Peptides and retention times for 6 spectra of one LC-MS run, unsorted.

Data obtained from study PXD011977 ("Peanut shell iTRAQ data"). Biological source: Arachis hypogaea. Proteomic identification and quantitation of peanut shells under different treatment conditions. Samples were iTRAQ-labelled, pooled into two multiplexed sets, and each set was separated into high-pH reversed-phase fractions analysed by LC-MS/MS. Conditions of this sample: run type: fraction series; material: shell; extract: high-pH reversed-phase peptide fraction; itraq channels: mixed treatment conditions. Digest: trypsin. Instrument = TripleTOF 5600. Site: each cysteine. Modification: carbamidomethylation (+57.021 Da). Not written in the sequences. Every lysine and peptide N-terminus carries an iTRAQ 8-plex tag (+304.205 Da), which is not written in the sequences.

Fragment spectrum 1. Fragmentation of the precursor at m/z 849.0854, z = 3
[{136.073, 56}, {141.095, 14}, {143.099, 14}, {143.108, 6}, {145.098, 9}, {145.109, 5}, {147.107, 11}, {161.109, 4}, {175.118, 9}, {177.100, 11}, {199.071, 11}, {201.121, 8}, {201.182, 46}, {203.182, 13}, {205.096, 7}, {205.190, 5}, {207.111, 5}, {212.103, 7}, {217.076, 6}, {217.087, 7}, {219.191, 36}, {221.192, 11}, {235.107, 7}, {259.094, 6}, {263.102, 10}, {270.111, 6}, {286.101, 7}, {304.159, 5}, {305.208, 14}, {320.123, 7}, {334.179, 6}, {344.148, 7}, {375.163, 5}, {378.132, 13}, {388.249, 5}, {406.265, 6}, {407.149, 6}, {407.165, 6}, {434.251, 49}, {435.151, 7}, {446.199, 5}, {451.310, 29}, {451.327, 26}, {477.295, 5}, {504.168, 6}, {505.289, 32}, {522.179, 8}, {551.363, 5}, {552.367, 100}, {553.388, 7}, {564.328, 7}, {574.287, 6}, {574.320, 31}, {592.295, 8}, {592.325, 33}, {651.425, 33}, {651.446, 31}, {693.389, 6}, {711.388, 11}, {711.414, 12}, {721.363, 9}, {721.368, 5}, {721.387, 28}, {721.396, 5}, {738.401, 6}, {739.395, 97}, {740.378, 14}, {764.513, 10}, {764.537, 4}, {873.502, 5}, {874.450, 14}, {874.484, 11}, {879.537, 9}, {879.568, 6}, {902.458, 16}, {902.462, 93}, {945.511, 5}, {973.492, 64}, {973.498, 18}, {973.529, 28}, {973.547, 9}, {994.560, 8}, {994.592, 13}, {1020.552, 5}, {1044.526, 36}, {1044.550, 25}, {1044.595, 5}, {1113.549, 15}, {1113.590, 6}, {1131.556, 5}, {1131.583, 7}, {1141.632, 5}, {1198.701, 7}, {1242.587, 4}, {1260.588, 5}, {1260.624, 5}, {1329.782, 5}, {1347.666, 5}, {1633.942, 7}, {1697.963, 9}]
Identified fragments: {"451.310": "y1 +K", "552.367": "y2 +T", "651.425": "y3 +V", "764.513": "y4 +L", "879.537": "y5 +D", "994.560": "y6 +D", "1141.632": "y7 +F", "434.251": "b1 +E", "505.289": "b2 +A", "592.325": "b3 +S", "739.395": "b4 +F", "902.458": "b5 +Y", "973.492": "b6 +A", "1044.526": "b7 +A", "1131.556": "b8 +S", "1260.588": "b9 +E", "574.320": "b3-H2O", "721.387": "b4-H2O", "1113.549": "b8-H2O", "1242.587": "b9-H2O", "406.265": "a1", "477.295": "a2", "564.328": "a3", "874.450": "a5", "177.100": "int GF-CO", "201.121": "int VT", "205.096": "int GF", "207.111": "int SF-CO", "235.107": "int SF", "263.102": "int FD", "320.123": "int GFD", "435.151": "int GFDD", "136.073": "imm Y", "305.208": "intact tag"}
Matches:
#1 EASFYAASESGFDDLVTK	almost certain
RT: 37.8 min

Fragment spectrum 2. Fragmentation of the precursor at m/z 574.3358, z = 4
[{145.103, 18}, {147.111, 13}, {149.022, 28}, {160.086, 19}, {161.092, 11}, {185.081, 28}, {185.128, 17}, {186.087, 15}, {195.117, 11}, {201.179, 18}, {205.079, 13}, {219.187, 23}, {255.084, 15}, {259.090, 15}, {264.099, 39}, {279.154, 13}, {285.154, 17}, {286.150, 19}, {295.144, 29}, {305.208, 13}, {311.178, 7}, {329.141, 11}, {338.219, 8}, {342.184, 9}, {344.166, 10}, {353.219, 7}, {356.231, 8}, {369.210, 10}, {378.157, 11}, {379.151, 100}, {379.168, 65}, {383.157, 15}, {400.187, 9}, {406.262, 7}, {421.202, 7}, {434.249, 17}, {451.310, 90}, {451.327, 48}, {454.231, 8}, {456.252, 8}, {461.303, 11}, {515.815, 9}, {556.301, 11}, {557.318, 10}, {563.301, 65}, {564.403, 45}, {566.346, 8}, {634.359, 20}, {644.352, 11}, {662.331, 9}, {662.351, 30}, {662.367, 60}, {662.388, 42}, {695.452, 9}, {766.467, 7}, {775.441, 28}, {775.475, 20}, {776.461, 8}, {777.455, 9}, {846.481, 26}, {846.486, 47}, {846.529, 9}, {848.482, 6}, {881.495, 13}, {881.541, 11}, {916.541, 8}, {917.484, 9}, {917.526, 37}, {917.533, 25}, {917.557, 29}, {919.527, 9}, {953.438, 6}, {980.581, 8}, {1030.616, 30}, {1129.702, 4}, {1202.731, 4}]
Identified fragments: {"451.310": "y1 +K", "564.403": "y2 +I", "695.452": "y3 +M", "766.467": "y4 +A", "881.495": "y5 +D", "980.581": "y6 +V", "434.249": "b1 +E", "563.301": "b2 +E", "662.367": "b3 +V", "775.441": "b4 +I", "846.486": "b5 +A", "917.526": "b6 +A", "1030.616": "b7 +L", "644.352": "b3-H2O", "406.262": "a1", "634.359": "a3", "285.154": "int VAN"}
Matches:
#1 EEVIAALVANVDAMIK	almost certain
RT: 63.8 min

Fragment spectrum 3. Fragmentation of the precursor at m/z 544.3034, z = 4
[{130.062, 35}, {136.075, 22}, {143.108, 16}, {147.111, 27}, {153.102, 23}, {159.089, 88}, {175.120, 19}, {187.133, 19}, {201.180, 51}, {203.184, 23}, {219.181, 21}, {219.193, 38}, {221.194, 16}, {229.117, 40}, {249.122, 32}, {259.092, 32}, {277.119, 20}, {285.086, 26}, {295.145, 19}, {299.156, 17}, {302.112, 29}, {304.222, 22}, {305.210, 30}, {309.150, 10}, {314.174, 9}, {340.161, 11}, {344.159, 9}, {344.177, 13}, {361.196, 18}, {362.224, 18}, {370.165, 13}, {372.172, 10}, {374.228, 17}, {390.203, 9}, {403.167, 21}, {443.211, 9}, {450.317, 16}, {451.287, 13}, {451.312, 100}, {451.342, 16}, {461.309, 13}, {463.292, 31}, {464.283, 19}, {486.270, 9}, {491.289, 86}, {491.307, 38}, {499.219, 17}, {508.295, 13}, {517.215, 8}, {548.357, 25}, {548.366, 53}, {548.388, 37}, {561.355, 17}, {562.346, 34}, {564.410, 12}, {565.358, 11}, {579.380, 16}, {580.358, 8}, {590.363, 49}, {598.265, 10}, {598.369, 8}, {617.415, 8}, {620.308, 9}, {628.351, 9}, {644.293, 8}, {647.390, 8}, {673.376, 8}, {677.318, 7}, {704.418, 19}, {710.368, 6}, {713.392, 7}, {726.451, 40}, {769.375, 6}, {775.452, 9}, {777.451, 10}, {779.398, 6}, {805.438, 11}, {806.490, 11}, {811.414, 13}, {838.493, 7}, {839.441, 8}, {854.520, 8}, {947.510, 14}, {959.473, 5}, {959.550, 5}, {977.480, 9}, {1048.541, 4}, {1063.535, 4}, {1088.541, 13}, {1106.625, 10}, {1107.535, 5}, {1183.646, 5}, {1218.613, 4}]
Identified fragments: {"451.312": "y1 +K", "579.380": "y2 +Q", "726.451": "y3 +F", "854.520": "y4 +Q", "1183.646": "y7 +DLT", "491.289": "b1 +W", "590.363": "b2 +V", "647.390": "b3 +G", "805.438": "b5 +GT", "562.346": "y2-NH3", "1088.541": "b7-H2O", "463.292": "a1"}
Matches:
#1 WVGGTWDLTQFQK	almost certain
RT: 40.0 min

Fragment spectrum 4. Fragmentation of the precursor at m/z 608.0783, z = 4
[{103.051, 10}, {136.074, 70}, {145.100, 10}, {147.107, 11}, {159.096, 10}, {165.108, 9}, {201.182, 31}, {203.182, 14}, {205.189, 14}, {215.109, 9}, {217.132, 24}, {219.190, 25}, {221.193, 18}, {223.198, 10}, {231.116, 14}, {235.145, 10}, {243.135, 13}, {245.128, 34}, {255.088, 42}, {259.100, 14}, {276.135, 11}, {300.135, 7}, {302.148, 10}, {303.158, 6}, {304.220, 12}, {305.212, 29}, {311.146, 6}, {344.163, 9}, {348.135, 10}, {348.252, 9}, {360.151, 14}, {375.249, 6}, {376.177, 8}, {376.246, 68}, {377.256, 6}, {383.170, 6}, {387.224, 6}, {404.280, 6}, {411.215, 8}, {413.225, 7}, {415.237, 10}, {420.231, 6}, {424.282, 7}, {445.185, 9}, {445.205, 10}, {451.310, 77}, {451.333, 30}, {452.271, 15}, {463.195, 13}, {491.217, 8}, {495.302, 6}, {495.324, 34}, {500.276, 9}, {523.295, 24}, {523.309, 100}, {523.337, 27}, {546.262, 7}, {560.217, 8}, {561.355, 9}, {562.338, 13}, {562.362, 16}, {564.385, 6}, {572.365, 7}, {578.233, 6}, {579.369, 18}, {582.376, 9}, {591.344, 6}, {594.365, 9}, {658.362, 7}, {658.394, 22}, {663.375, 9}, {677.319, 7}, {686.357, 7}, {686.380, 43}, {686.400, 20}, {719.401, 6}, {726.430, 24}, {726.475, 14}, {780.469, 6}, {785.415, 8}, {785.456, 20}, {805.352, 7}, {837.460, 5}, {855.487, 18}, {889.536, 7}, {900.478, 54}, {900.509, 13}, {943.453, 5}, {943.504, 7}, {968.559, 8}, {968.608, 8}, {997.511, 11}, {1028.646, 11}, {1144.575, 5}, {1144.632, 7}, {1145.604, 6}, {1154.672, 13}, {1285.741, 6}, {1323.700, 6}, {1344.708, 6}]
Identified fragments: {"451.310": "y1 +K", "579.369": "y2 +Q", "726.430": "y3 +F", "855.487": "y4 +E", "968.559": "y5 +L", "1154.672": "y7 +SV", "376.246": "b1 +A", "523.309": "b2 +F", "686.380": "b3 +Y", "785.456": "b4 +V", "900.478": "b5 +D", "997.511": "b6 +P", "1144.575": "b7 +F", "562.338": "y2-NH3", "837.460": "y4-H2O", "348.252": "a1", "495.324": "a2", "658.394": "a3", "360.151": "int DPF", "463.195": "int PFMS", "136.074": "imm Y"}
Matches:
#1 AFYVDPFMSVLEFQK	almost certain
RT: 56.4 min

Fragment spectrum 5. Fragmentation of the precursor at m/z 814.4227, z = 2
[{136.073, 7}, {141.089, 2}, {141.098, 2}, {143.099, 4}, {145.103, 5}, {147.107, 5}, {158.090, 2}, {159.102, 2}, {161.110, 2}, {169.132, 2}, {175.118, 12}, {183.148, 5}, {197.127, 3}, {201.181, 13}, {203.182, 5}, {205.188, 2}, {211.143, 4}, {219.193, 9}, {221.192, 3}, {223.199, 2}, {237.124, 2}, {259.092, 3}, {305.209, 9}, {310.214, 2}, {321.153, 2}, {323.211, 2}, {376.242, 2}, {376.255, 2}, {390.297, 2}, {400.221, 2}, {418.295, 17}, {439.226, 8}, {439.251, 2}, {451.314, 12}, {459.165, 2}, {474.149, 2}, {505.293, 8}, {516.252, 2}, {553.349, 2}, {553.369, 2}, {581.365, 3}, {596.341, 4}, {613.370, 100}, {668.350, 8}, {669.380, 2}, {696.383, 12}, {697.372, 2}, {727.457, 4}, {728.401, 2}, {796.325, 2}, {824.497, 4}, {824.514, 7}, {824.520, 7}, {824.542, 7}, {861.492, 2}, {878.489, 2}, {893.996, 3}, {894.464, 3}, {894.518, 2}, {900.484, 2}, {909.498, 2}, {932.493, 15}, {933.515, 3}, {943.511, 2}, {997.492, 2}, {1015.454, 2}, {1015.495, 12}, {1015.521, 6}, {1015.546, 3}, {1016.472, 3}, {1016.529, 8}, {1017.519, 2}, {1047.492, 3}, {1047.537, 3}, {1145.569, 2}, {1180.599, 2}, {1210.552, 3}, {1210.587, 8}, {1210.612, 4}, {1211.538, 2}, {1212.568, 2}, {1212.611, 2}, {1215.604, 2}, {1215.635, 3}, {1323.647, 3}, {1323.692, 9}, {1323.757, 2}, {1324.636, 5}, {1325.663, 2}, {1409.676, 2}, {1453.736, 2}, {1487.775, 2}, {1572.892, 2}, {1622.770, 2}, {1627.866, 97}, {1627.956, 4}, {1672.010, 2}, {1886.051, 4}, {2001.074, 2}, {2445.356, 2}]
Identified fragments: {"175.118": "y1 +R", "613.370": "y5", "728.401": "y6 +D", "932.493": "y8 +GF", "1047.492": "y9 +D", "1210.587": "y10 +Y", "418.295": "b1 +L", "581.365": "b2 +Y", "696.383": "b3 +D", "900.484": "b5 +GF", "1015.495": "b6 +D", "1453.736": "b10", "158.090": "y1-NH3", "400.221": "y3-NH3", "596.341": "y5-NH3", "997.492": "b6-H2O", "390.297": "a1", "553.369": "a2", "1627.866": "parent", "310.214": "int PVL", "136.073": "imm Y"}
Matches:
#1 LYDGFDPVLER	almost certain
RT: 34.4 min

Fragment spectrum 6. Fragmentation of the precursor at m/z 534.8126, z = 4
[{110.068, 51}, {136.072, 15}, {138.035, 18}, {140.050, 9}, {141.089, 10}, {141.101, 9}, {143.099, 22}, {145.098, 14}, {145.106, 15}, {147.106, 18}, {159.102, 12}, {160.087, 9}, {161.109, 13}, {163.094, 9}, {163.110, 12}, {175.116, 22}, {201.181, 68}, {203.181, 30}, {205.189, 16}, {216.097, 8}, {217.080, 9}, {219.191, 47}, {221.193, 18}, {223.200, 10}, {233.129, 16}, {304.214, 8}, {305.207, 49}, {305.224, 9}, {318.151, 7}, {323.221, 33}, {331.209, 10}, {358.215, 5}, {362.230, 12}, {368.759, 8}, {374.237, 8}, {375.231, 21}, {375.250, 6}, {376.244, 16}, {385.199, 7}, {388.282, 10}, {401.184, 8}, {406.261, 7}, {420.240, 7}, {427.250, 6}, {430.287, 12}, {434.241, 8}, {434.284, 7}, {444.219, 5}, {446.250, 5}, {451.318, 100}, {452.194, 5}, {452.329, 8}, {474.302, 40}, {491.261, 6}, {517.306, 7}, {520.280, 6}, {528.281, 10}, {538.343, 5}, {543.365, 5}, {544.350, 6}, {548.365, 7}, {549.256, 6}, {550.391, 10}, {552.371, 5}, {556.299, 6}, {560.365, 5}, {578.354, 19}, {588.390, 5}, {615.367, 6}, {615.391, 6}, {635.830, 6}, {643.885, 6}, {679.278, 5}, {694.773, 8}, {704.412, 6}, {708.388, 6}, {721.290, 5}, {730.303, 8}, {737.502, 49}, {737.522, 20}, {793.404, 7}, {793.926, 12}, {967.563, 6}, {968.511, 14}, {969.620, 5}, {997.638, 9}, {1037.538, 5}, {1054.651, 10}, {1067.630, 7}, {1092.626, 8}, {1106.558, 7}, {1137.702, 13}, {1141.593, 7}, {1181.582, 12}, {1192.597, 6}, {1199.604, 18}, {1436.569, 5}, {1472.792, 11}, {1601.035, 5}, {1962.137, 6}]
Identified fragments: {"451.318": "y1 +K", "550.391": "y2 +V", "737.522": "b1 +K", "997.638": "b3 +PY", "1054.651": "b4 +G", "578.354": "b5(2+) +T", "643.885": "b6(2+) +M", "708.388": "b7(2+) +E", "1472.792": "b8 +G", "793.926": "b9(2+) +N", "434.284": "y1-NH3", "704.412": "y4-NH3", "1137.702": "b5-H2O", "969.620": "a3"}
Matches:
#1 KPYGTMEGNVK	almost certain
RT: 9.3 min